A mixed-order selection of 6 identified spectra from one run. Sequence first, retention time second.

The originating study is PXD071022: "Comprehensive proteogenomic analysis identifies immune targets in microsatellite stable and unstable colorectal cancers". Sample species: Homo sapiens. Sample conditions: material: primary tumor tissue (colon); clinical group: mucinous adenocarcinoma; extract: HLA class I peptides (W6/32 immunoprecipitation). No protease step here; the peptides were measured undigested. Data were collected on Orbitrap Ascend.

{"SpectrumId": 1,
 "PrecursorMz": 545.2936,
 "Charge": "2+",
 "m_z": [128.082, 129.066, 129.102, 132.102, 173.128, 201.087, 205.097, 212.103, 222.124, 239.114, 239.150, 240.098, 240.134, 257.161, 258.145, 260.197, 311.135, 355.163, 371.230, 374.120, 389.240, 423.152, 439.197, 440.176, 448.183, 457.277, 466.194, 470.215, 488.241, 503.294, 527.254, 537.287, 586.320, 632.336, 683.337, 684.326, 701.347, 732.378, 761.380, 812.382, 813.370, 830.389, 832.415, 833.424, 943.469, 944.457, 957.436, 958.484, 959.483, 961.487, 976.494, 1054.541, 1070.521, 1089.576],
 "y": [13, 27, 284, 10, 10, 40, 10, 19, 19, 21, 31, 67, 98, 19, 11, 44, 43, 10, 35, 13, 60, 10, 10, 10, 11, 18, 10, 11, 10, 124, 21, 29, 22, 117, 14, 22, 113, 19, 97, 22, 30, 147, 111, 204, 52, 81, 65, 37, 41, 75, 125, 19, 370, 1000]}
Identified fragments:
prec	1089.576
y7	833.424
b7	830.389
b6	701.347
b2-NH3	240.134
y8-NH3	944.457
y8	961.487
y3	389.240
y8-H2O	943.469
y2	260.197
b8 M+1	959.483
b8	958.484
y3-H2O	371.230
b2-H2O	239.150
b7-NH3	813.370
b5	586.320
b6-NH3	684.326
b7-H2O	812.382
y6	732.378
b2	257.161
b4	457.277
b6-H2O	683.337
internal EDE	374.120
y1	132.102
Call: KQTVEDEKL
How sure: 0.99
Alternative assignments: none
Likely also present: QQAEEGSARL (2+, m/z 544.77): y5 503.294, y6 632.336, y7 761.380, y8 832.415, b9 957.436
RT (min): 26.9

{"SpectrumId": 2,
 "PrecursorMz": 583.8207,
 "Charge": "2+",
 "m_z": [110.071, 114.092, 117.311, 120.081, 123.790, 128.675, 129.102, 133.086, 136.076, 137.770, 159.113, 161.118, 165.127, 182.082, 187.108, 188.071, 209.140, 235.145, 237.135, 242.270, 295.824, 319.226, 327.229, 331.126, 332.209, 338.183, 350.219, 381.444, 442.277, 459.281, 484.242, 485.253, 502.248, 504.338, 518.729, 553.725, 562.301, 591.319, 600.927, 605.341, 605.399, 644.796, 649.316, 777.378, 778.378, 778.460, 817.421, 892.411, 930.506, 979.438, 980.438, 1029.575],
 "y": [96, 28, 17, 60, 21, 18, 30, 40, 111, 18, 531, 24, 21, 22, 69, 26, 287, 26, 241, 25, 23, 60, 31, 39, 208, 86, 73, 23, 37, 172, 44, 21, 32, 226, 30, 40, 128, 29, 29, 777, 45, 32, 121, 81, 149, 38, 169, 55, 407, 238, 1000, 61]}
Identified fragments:
y5	605.341
y8	930.506
a2	209.140
b2	237.135
b3-H2O	332.209
y7	817.421
b5	562.301
imm(Y)	136.076
imm(H)	110.071
y2	338.183
b3	350.219
y9	1029.575
y1	182.082
Call: HVLPDPGLRY
How sure: 0.99
Alternative assignments: none
RT (min): 65.2

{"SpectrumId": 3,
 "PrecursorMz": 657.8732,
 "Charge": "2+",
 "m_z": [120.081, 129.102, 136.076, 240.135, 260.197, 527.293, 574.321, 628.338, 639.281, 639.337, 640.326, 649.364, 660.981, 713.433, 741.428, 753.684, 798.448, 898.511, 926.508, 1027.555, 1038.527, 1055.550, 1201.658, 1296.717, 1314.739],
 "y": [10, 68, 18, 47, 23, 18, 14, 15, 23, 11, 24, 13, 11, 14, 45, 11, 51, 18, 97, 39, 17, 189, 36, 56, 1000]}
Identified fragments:
prec	1314.739
b9	1055.550
b8	926.508
b7	798.448
b6	741.428
a9	1027.555
y2	260.197
b4	527.293
a8	898.511
b9-NH3	1038.527
b5	628.338
a6	713.433
y5	574.321
prec-NH3²⁺	649.364
Call: RQLETLGQEKL
How sure: 0.99
Alternative assignments: none
RT (min): 53.6

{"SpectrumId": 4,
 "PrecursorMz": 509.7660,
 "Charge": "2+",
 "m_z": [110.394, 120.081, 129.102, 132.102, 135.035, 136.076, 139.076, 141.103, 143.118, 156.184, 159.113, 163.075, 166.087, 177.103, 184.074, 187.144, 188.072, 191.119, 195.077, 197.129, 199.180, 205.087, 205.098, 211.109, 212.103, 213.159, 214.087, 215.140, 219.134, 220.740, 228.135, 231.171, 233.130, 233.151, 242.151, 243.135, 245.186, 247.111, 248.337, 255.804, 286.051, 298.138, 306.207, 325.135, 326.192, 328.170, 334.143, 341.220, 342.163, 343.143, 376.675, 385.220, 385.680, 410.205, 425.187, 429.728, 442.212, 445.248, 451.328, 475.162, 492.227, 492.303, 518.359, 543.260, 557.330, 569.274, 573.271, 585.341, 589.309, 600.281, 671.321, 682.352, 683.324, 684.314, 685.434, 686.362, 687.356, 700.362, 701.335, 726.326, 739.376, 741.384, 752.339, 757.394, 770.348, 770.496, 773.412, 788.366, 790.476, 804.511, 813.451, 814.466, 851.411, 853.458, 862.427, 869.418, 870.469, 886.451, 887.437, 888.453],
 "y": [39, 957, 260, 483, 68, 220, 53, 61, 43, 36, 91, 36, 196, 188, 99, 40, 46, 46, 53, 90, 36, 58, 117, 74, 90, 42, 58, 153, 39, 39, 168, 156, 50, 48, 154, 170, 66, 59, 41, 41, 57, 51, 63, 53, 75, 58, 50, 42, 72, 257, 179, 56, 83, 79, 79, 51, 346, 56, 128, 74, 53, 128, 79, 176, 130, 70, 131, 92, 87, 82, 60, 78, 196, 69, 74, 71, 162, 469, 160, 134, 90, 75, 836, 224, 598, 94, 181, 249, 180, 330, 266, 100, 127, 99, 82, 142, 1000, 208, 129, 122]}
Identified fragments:
b8-H2O	770.348
y1	132.102
b4	442.212
b3	343.143
b8	788.366
b7-H2O	683.324
b5	543.260
b7	701.335
y2	231.171
b9-H2O	869.418
b9	887.437
b2	212.103
b6	600.281
b4-NH3	425.187
b7-NH3	684.314
internal PMV	328.170
b2-NH3	195.077
b3-H2O	325.135
y2-H2O	213.159
Call: NPMVTGTSVL
How sure: 0.99
Alternative assignments: none
RT (min): 75.0

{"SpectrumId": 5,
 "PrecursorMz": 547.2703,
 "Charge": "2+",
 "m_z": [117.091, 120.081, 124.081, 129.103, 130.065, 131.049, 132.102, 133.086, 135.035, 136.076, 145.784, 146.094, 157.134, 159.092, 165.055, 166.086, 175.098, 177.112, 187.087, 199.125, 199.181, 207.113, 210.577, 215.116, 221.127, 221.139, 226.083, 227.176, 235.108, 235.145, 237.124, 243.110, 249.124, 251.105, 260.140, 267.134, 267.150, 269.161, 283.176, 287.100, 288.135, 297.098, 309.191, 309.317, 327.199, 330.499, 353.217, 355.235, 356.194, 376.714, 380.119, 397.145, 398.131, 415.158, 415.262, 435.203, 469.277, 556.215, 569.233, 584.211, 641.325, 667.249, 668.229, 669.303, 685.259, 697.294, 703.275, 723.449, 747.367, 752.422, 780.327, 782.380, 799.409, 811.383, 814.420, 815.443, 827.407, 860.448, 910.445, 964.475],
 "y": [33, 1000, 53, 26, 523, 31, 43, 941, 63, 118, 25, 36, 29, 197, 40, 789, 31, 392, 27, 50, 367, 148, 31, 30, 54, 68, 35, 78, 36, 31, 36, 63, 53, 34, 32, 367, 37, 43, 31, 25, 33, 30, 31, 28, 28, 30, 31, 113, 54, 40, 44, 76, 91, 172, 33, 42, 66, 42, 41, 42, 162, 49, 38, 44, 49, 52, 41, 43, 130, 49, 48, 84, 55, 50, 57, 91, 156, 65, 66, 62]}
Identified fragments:
imm(F)	120.081
y1	166.086
a2	199.181
y2	267.134
imm(W)	159.092
internal QNGD	415.158
b6	641.325
b7	827.407
b3	355.235
b2	227.176
b4	469.277
b8-H2O	910.445
internal QN	243.110
a7	799.409
internal IQN	356.194
y2-H2O	249.124
y3-H2O	435.203
internal WT	288.135
internal WT-CO	260.140
internal QN-CO	215.116
internal NGD	287.100
Call: LIQNGDWTF
How sure: 0.99
Alternative assignments: none
RT (min): 102.2

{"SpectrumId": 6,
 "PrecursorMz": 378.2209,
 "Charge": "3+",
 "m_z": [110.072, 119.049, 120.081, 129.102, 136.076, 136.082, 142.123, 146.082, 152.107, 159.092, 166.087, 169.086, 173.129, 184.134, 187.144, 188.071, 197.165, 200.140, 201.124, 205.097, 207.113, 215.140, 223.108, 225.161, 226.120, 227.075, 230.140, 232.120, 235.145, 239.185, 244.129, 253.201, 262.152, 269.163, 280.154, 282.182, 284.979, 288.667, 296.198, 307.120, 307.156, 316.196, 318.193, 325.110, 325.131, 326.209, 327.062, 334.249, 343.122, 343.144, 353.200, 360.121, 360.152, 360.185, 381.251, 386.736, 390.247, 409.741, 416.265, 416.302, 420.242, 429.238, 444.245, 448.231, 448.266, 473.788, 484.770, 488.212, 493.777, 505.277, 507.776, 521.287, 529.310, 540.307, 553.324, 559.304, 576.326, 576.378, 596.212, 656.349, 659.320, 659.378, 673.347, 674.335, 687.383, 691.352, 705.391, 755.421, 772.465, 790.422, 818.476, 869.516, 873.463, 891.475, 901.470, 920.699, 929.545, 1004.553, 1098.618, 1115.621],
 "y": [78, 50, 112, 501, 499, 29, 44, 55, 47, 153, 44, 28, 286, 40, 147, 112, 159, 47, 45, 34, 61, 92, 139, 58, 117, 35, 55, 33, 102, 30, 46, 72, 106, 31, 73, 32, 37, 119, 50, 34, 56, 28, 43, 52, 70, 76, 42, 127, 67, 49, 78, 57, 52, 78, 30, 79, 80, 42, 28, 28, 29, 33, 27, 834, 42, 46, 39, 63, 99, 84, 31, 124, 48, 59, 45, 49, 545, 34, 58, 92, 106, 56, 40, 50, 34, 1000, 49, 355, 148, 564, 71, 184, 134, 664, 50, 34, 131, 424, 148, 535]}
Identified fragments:
y5	691.352
y3	448.231
y7	891.475
y6	790.422
y4	576.326
y8	1004.553
internal TV-CO	173.129
imm(W)	159.092
internal LT-CO	187.144
y7-H2O	873.463
y4²⁺	288.667
y8-H2O²⁺	493.777
internal LT	215.140
b7²⁺	386.736
b3-NH3	326.209
y4-NH3²⁺	280.154
b5-NH3	540.307
b2-NH3	225.161
y4-NH3	559.304
internal DK	244.129
internal TV	201.124
y5-H2O	673.347
y1	205.097
internal LTVD	429.238
internal TVDK	444.245
Call: KLTVDKSRW
How sure: 0.99
Alternative assignments: none
RT (min): 41.3